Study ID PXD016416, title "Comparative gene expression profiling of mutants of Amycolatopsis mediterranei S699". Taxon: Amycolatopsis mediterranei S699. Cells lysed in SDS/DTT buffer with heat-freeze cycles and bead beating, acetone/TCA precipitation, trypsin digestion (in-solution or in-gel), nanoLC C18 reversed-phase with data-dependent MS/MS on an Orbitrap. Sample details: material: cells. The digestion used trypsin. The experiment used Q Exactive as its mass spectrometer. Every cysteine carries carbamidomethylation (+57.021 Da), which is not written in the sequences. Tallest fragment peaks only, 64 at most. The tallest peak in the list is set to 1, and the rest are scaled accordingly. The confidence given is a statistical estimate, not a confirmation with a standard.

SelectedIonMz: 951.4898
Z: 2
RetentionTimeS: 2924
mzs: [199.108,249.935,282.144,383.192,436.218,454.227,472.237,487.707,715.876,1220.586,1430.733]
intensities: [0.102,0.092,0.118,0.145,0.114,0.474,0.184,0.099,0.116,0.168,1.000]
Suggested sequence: TPTTAPLSQEETIESLGK (tentative)
Measured neutral mass: 1900.965 Da
Annotated peaks:
199.108 → b2
282.144 → b3-H2O
383.192 → b4-H2O
454.227 → b5-H2O
472.237 → b5
715.876 → y13^2
1220.586 → y11
1430.733 → y13